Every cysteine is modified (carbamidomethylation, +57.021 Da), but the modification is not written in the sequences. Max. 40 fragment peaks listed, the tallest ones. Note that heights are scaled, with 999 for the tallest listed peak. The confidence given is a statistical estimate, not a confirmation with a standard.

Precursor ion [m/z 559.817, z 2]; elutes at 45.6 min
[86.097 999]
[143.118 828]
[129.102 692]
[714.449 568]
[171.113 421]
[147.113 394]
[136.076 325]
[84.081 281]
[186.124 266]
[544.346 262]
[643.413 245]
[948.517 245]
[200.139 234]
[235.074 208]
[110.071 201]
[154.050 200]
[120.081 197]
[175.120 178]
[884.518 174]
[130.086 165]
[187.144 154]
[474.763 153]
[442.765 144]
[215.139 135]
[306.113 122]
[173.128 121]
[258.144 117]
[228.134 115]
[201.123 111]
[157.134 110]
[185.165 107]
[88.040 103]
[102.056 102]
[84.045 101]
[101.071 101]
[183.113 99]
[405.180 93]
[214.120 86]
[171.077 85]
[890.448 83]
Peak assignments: y1 = 147.113; y5 = 544.346; y6 = 643.413; y7 = 714.449; y9 = 948.517; y9++ = 474.763; b2 = 171.113; b3 = 258.144; b4 = 405.180; y1-H2O = 129.102; y1-NH3 = 130.086; y9-CH4SO = 884.518; y9-CH4SO++ = 442.765; a2 = 143.118; internal-NL-CO = 200.139; internal-NL = 228.134; internal-SM[Oxidation] = 235.074; internal-SM[Oxidation]A = 306.113; imm. K-NH3 = 84.081; imm. L/I = 86.097
Shortlist:
#1 AVSM[Oxidation]AVANLVK [0.99]
PTMs: oxidation on M4; Chemical formula: C48H87N13O15S; Explained intensity: 69%

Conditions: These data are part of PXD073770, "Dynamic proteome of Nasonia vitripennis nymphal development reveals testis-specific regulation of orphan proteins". Species of origin: Nasonia vitripennis. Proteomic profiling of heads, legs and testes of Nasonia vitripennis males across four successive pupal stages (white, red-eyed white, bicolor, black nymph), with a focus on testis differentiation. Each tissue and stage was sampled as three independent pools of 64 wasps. The sample was digested using trypsin. Spectra were acquired on Q Exactive HF.